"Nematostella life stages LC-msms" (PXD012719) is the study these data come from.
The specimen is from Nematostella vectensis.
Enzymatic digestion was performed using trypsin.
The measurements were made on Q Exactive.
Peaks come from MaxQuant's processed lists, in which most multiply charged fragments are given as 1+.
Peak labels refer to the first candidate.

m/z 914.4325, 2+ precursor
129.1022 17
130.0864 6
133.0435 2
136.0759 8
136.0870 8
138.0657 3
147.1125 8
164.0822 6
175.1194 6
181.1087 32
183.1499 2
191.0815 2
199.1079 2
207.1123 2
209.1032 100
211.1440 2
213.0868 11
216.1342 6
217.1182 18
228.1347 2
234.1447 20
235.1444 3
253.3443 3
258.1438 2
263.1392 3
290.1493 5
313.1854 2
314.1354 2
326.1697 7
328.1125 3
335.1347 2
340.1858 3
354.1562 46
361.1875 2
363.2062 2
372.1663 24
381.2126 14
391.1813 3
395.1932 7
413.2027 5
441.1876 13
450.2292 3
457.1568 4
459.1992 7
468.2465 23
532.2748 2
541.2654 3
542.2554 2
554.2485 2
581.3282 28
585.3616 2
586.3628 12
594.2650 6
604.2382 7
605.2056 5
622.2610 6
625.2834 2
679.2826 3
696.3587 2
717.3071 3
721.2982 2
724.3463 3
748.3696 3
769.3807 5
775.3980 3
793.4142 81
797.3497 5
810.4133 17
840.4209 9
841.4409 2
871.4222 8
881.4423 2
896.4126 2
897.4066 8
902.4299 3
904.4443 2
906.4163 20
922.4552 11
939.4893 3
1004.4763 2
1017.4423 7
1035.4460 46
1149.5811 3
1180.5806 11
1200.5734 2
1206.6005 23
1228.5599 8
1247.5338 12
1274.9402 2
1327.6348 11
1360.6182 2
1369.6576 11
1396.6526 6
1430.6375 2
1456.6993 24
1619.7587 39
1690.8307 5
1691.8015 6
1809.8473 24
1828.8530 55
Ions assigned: 209.1032 b2; 793.4142 y7; 354.1562 b3-H2O; 1035.4460 b9; 1619.7587 y14; 181.1087 a2; 581.3282 y5; 1456.6993 y13; 372.1663 b3; 468.2465 y4; 1206.6005 y11; 234.1447 y2; 906.4163 b8; 217.1182 y2-NH3; 129.1022 y1-H2O; 381.2126 y3; 441.1876 b4-H2O; 1247.5338 b11; 922.4552 y8; 213.0868 int PD; 1369.6576 y12; 136.0759 Imm-Y; 147.1125 y1; 1017.4423 b9-H2O; 459.1992 b4; 326.1697 int PDL; 216.1342 y2-H2O; 130.0864 y1-NH3; 622.2610 b5; 594.2650 a5; 413.2027 int PDLS; 679.2826 b6; 775.3980 y7-H2O; 1149.5811 y10; 340.1858 int LEP; 450.2292 y4-H2O; 1430.6375 b13-NH3; 363.2062 y3-H2O; 1360.6182 b12; 335.1347 int YGN; 904.4443 y8-H2O; 696.3587 y6; 228.1347 int NL
Proposed peptide: HAYSYGNLEPDLSFSK
Est. probability: 99%
PTMs: none | Cleavages seen: 13 of 15 | Protein: Fe2OG dioxygenase domain-containing protein (NEMVEDRAFT_v1g234891, A7S477) | Position in protein: 469-484